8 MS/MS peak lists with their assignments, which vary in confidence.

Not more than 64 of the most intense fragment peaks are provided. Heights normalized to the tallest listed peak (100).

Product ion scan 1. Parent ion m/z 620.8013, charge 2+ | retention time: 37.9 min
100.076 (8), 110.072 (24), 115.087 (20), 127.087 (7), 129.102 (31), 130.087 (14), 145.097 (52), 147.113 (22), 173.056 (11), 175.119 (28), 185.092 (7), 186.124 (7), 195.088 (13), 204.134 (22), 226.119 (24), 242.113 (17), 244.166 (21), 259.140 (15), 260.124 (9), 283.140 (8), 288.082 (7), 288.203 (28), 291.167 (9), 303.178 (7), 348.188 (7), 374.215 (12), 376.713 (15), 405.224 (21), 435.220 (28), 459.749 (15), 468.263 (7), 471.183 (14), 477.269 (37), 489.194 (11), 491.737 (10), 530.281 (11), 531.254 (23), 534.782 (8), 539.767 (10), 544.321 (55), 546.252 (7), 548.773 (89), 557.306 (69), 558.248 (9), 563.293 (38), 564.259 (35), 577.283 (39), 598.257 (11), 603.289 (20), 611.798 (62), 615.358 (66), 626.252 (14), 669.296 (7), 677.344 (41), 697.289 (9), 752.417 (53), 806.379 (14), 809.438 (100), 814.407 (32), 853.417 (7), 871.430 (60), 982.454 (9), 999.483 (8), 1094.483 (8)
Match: SGPQGHLESGSGK
Probability correct: 99%
Bonds covered: 11 of 12 | Neutral mass: 1239.588 Da
Annotated peaks:
100.076 8 unknown
110.072 24 imm(H)
115.087 20 unknown
127.087 7 unknown
129.102 31 y1-H2O
130.087 14 y1-NH3
145.097 52 unknown
147.113 22 y1
173.056 11 unknown
175.119 28 unknown
185.092 7 unknown
186.124 7 y2-H2O
195.088 13 unknown
204.134 22 y2
226.119 24 unknown
242.113 17 b3
244.166 21 unknown
259.140 15 unknown
260.124 9 unknown
283.140 8 int GPQ
288.082 7 unknown
288.203 28 unknown
291.167 9 y3
303.178 7 unknown
348.188 7 y4
374.215 12 unknown
376.713 15 unknown
405.224 21 unknown
435.220 28 y5
459.749 15 unknown
468.263 7 unknown
471.183 14 unknown
477.269 37 unknown
489.194 11 unknown
491.737 10 y10-NH3^2
530.281 11 unknown
531.254 23 unknown
534.782 8 unknown
539.767 10 y11-H2O^2
544.321 55 unknown
546.252 7 unknown
548.773 89 y11^2
557.306 69 unknown
558.248 9 unknown
563.293 38 unknown
564.259 35 b6
577.283 39 y12^2
598.257 11 unknown
603.289 20 unknown
611.798 62 precursor-H2O^2
615.358 66 unknown
626.252 14 unknown
669.296 7 unknown
677.344 41 unknown
697.289 9 unknown
752.417 53 unknown
806.379 14 b8
809.438 100 unknown
814.407 32 y8
853.417 7 y9-H2O
871.430 60 y9
982.454 9 y10-NH3
999.483 8 y10
1094.483 8 b12

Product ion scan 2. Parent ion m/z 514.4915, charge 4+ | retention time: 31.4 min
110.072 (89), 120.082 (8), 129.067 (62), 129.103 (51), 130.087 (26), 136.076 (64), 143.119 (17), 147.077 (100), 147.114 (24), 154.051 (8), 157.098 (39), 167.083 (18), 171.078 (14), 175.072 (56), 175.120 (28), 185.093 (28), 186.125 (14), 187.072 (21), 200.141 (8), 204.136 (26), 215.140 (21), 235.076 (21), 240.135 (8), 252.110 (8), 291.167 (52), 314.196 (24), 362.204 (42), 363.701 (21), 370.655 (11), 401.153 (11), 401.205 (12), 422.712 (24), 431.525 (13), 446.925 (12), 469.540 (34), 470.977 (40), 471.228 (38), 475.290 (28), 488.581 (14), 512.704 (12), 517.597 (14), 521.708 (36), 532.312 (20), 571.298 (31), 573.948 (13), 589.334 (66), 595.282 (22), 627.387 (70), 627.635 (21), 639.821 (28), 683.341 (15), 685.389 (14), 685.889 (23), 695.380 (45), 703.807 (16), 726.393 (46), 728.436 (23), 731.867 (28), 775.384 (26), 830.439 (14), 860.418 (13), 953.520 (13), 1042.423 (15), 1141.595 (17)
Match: SSPSM(ox)SPSHGMNIHNLASGK
Probability correct: 99%
Bonds covered: 15 of 19 | Neutral mass: 2053.937 Da
Annotated peaks:
110.072 89 imm(H)
120.082 8 unknown
129.067 62 unknown
129.103 51 y1-H2O
130.087 26 y1-NH3
136.076 64 unknown
143.119 17 unknown
147.077 100 a2
147.114 24 y1
154.051 8 unknown
157.098 39 int SP-CO
167.083 18 int SP-H2O
171.078 14 unknown
175.072 56 b2
175.120 28 unknown
185.093 28 int SP
186.125 14 y2-H2O
187.072 21 unknown
200.141 8 unknown
204.136 26 y2
215.140 21 unknown
235.076 21 int SM(ox)
240.135 8 unknown
252.110 8 int HN
291.167 52 y3
314.196 24 unknown
362.204 42 y4
363.701 21 y7^2
370.655 11 unknown
401.153 11 unknown
401.205 12 unknown
422.712 24 unknown
431.525 13 unknown
446.925 12 unknown
469.540 34 unknown
470.977 40 y18^4
471.228 38 y18^4 iso1
475.290 28 y5
488.581 14 unknown
512.704 12 unknown
517.597 14 unknown
521.708 36 unknown
532.312 20 unknown
571.298 31 y11^2
573.948 13 unknown
589.334 66 y6
595.282 22 y17^3
627.387 70 unknown
627.635 21 y18^3
639.821 28 y12^2
683.341 15 y13^2
685.389 14 unknown
685.889 23 unknown
695.380 45 unknown
703.807 16 unknown
726.393 46 y7
728.436 23 unknown
731.867 28 y14^2
775.384 26 y15^2
830.439 14 unknown
860.418 13 unknown
953.520 13 y9
1042.423 15 unknown
1141.595 17 unknown

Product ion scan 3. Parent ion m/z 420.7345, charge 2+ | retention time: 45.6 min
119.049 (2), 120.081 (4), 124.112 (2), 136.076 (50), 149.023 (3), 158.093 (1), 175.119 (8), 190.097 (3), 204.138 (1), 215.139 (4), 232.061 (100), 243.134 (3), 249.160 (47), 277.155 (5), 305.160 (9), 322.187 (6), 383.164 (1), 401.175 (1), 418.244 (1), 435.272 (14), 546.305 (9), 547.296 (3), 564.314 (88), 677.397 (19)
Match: YIEIFR
Probability correct: 60%
Alternative assignments: YIELFR (25%); YLEIFR (15%)
Neutral mass: 839.454 Da
Annotated peaks (best match):
119.049 2 unknown
120.081 4 imm(F)
124.112 2 unknown
136.076 50 imm(Y)
149.023 3 unknown
158.093 1 y1-NH3
175.119 8 y1
190.097 3 unknown
204.138 1 unknown
215.139 4 int IE-CO
232.061 100 unknown
243.134 3 int IE
249.160 47 a2
277.155 5 b2
305.160 9 y2-NH3
322.187 6 y2
383.164 1 unknown
401.175 1 unknown
418.244 1 y3-NH3
435.272 14 y3
546.305 9 y4-H2O
547.296 3 unknown
564.314 88 y4
677.397 19 y5

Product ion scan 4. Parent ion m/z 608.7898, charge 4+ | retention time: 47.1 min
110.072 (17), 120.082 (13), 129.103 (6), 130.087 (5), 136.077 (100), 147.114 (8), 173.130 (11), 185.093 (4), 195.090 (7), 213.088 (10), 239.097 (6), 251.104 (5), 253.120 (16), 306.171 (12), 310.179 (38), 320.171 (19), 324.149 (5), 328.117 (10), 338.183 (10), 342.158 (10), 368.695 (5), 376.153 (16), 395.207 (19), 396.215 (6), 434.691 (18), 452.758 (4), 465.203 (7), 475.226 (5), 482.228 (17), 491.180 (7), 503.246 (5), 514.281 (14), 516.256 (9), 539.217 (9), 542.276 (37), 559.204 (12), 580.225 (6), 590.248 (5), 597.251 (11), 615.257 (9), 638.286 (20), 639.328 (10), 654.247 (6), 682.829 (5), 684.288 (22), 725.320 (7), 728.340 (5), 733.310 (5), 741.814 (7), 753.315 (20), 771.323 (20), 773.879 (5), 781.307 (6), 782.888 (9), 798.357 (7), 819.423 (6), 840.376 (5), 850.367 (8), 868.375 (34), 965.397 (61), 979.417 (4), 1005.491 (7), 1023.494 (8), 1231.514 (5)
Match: SIHGFPPTLGGHSFEPSSDGDYK
Probability correct: 99%
Bonds covered: 15 of 22 | Neutral mass: 2431.130 Da
Annotated peaks:
110.072 17 imm(H)
120.082 13 imm(F)
129.103 6 y1-H2O
130.087 5 y1-NH3
136.077 100 imm(Y)
147.114 8 y1
173.130 11 a2
185.093 4 int PS
195.090 7 int HG
213.088 10 unknown
239.097 6 unknown
251.104 5 unknown
253.120 16 unknown
306.171 12 unknown
310.179 38 y2
320.171 19 b6^2
324.149 5 unknown
328.117 10 unknown
338.183 10 b3
342.158 10 int HGF
368.695 5 b7^2
376.153 16 unknown
395.207 19 b4
396.215 6 unknown
434.691 18 y8^2
452.758 4 unknown
465.203 7 y4-NH3
475.226 5 unknown
482.228 17 y4
491.180 7 unknown
503.246 5 unknown
514.281 14 a5
516.256 9 unknown
539.217 9 unknown
542.276 37 b5
559.204 12 int PSSDGD
580.225 6 y5-NH3
590.248 5 unknown
597.251 11 y5
615.257 9 unknown
638.286 20 unknown
639.328 10 b6
654.247 6 unknown
682.829 5 unknown
684.288 22 y6
725.320 7 unknown
728.340 5 unknown
733.310 5 unknown
741.814 7 y14^2
753.315 20 y7-H2O
771.323 20 y7
773.879 5 b15-H2O^2
781.307 6 unknown
782.888 9 b15^2
798.357 7 y15^2
819.423 6 b8-H2O
840.376 5 y16-NH3^2
850.367 8 y8-H2O
868.375 34 y8
965.397 61 unknown
979.417 4 unknown
1005.491 7 unknown
1023.494 8 unknown
1231.514 5 y11

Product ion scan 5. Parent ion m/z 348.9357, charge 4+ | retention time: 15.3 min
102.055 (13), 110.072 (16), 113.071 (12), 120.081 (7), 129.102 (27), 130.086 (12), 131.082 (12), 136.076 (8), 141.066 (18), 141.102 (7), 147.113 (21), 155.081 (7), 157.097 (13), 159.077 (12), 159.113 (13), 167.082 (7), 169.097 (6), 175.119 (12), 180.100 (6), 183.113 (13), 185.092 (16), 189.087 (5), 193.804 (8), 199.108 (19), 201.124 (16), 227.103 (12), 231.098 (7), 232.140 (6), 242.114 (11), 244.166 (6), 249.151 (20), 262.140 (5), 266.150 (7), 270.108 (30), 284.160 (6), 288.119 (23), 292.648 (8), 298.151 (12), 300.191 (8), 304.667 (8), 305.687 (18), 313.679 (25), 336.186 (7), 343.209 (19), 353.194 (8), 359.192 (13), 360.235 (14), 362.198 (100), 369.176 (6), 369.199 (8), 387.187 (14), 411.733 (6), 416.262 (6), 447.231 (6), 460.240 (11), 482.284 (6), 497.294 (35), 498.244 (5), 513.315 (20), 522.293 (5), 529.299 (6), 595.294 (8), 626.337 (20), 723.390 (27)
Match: GTEVPSVPEHGRK
Probability correct: 99%
Bonds covered: 9 of 12 | Neutral mass: 1391.714 Da
Annotated peaks:
102.055 13 imm(E)
110.072 16 imm(H)
113.071 12 unknown
120.081 7 unknown
129.102 27 y1-H2O
130.086 12 y1-NH3
131.082 12 a2
136.076 8 unknown
141.066 18 b2-H2O
141.102 7 unknown
147.113 21 y1
155.081 7 unknown
157.097 13 int PS-CO
159.077 12 b2
159.113 13 unknown
167.082 7 int PS-H2O
169.097 6 unknown
175.119 12 unknown
180.100 6 unknown
183.113 13 unknown
185.092 16 int PS
189.087 5 unknown
193.804 8 unknown
199.108 19 int PE-CO
201.124 16 unknown
227.103 12 int PE
231.098 7 int TE
232.140 6 unknown
242.114 11 unknown
244.166 6 unknown
249.151 20 y4^2
262.140 5 unknown
266.150 7 int VPS-H2O
270.108 30 b3-H2O
284.160 6 int VPS
288.119 23 b3
292.648 8 unknown
298.151 12 unknown
300.191 8 unknown
304.667 8 y5-H2O^2
305.687 18 unknown
313.679 25 unknown
336.186 7 y9^3
343.209 19 y3-NH3
353.194 8 y6-H2O^2
359.192 13 a4
360.235 14 y3
362.198 100 y6^2
369.176 6 b4-H2O
369.199 8 unknown
387.187 14 b4
411.733 6 y7^2
416.262 6 unknown
447.231 6 unknown
460.240 11 unknown
482.284 6 unknown
497.294 35 y4
498.244 5 unknown
513.315 20 unknown
522.293 5 unknown
529.299 6 unknown
595.294 8 unknown
626.337 20 y5
723.390 27 y6

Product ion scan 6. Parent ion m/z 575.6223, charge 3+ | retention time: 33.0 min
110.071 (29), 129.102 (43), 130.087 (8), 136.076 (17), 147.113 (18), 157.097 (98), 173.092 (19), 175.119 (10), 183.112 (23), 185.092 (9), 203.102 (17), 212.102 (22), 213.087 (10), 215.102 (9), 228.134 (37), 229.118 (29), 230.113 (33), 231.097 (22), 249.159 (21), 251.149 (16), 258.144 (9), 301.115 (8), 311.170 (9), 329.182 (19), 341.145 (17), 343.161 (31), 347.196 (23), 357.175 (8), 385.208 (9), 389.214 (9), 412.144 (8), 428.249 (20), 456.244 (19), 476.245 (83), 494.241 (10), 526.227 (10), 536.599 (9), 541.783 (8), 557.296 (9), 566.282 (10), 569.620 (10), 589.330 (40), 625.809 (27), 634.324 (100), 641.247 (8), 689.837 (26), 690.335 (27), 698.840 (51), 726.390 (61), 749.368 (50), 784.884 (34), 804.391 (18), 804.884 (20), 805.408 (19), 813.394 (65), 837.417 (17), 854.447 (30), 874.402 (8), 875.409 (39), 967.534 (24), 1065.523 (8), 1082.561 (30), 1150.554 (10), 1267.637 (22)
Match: VGATEGQDLQHISNQK
Probability correct: 99%
Bonds covered: 13 of 15 | Neutral mass: 1723.845 Da
Annotated peaks:
110.071 29 imm(H)
129.102 43 a2
130.087 8 y1-NH3
136.076 17 unknown
147.113 18 y1
157.097 98 b2
173.092 19 int AT
175.119 10 unknown
183.112 23 unknown
185.092 9 unknown
203.102 17 int TE-CO
212.102 22 unknown
213.087 10 int TE-H2O
215.102 9 unknown
228.134 37 b3
229.118 29 int DL
230.113 33 y4-NH3^2
231.097 22 int TE
249.159 21 unknown
251.149 16 int HI
258.144 9 y2-NH3
301.115 8 int GQD
311.170 9 b4-H2O
329.182 19 b4
341.145 17 unknown
343.161 31 unknown
347.196 23 unknown
357.175 8 int QDL
385.208 9 unknown
389.214 9 y3
412.144 8 unknown
428.249 20 unknown
456.244 19 unknown
476.245 83 y4
494.241 10 unknown
526.227 10 unknown
536.599 9 unknown
541.783 8 y9^2
557.296 9 unknown
566.282 10 unknown
569.620 10 precursor-H2O^3
589.330 40 y5
625.809 27 y11-NH3^2
634.324 100 y11^2
641.247 8 unknown
689.837 26 y12-H2O^2
690.335 27 y12-NH3^2
698.840 51 y12^2
726.390 61 y6
749.368 50 y13^2
784.884 34 y14^2
804.391 18 y15-H2O^2
804.884 20 y15-NH3^2
805.408 19 unknown
813.394 65 y15^2
837.417 17 y7-NH3
854.447 30 y7
874.402 8 unknown
875.409 39 unknown
967.534 24 y8
1065.523 8 y9-NH3
1082.561 30 y9
1150.554 10 unknown
1267.637 22 y11

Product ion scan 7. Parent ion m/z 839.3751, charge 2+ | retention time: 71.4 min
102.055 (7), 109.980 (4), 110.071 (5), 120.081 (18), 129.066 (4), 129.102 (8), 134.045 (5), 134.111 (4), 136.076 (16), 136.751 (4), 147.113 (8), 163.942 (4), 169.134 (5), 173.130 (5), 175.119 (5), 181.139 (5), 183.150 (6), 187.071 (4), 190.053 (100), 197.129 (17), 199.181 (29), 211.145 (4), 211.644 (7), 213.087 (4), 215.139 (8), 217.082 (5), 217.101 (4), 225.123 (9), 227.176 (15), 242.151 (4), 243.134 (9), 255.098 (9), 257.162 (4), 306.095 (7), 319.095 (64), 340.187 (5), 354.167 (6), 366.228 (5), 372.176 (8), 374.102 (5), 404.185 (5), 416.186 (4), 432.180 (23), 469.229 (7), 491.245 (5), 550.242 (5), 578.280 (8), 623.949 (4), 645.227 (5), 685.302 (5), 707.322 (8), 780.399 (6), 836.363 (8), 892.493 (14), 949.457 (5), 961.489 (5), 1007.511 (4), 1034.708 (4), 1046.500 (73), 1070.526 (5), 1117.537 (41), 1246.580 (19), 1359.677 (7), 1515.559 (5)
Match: (ac)-M(ox)ELEAPLEESESQK
Probability correct: 90%
Bonds covered: 10 of 13 | Neutral mass: 1676.736 Da
Annotated peaks:
102.055 7 imm(E)
109.980 4 unknown
110.071 5 unknown
120.081 18 unknown
129.066 4 unknown
129.102 8 y1-H2O
134.045 5 unknown
134.111 4 unknown
136.076 16 unknown
136.751 4 unknown
147.113 8 y1
163.942 4 unknown
169.134 5 unknown
173.130 5 unknown
175.119 5 unknown
181.139 5 unknown
183.150 6 int PL-CO
187.071 4 unknown
190.053 100 b1
197.129 17 unknown
199.181 29 unknown
211.145 4 int PL
211.644 7 unknown
213.087 4 unknown
215.139 8 int EL-CO
217.082 5 int ES
217.101 4 unknown
225.123 9 int EL-H2O
227.176 15 unknown
242.151 4 unknown
243.134 9 int EL
255.098 9 b2-CH4SO
257.162 4 y2-H2O
306.095 7 unknown
319.095 64 b2
340.187 5 int PLE
354.167 6 int ELE-H2O
366.228 5 unknown
372.176 8 int ELE
374.102 5 unknown
404.185 5 a3
416.186 4 unknown
432.180 23 b3
469.229 7 int PLEE
491.245 5 y4
550.242 5 unknown
578.280 8 y5
623.949 4 unknown
645.227 5 unknown
685.302 5 int PLEESE
707.322 8 y6
780.399 6 unknown
836.363 8 y7
892.493 14 unknown
949.457 5 unknown
961.489 5 unknown
1007.511 4 unknown
1034.708 4 unknown
1046.500 73 y9
1070.526 5 unknown
1117.537 41 y10
1246.580 19 y11
1359.677 7 unknown
1515.559 5 unknown

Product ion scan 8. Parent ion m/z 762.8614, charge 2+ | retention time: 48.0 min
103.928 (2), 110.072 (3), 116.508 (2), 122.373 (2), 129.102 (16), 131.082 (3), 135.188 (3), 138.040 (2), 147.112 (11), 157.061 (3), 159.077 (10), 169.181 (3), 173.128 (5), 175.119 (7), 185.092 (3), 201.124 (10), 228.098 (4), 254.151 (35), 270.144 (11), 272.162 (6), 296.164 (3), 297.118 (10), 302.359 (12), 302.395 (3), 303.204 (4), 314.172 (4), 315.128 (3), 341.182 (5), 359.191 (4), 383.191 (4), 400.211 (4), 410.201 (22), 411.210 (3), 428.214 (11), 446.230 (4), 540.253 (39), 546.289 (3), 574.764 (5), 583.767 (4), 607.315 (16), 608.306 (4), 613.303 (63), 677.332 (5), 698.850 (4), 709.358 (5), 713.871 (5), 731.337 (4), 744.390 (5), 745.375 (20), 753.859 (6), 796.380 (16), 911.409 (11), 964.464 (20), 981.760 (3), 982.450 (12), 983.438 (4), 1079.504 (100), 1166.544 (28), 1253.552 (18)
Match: ASLSSPADSYNEGVK
Probability correct: 99%
Bonds covered: 11 of 14 | Neutral mass: 1523.708 Da
Annotated peaks:
103.928 2 unknown
110.072 3 unknown
116.508 2 unknown
122.373 2 unknown
129.102 16 y1-H2O
131.082 3 a2
135.188 3 unknown
138.040 2 unknown
147.112 11 y1
157.061 3 unknown
159.077 10 b2
169.181 3 unknown
173.128 5 int SL-CO
175.119 7 unknown
185.092 3 int SP
201.124 10 int SL
228.098 4 unknown
254.151 35 b3-H2O
270.144 11 unknown
272.162 6 b3
296.164 3 unknown
297.118 10 unknown
302.359 12 unknown
302.395 3 unknown
303.204 4 y3
314.172 4 unknown
315.128 3 unknown
341.182 5 b4-H2O
359.191 4 b4
383.191 4 unknown
400.211 4 unknown
410.201 22 unknown
411.210 3 unknown
428.214 11 b5-H2O
446.230 4 b5
540.253 39 y10^2
546.289 3 y5
574.764 5 y11-H2O^2
583.767 4 y11^2
607.315 16 unknown
608.306 4 unknown
613.303 63 unknown
677.332 5 unknown
698.850 4 unknown
709.358 5 y6
713.871 5 unknown
731.337 4 unknown
744.390 5 unknown
745.375 20 unknown
753.859 6 precursor-H2O^2
796.380 16 y7
911.409 11 y8
964.464 20 unknown
981.760 3 unknown
982.450 12 y9
983.438 4 unknown
1079.504 100 y10
1166.544 28 y11
1253.552 18 y12

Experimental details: Organism: Homo sapiens. Fragmentation: HCD.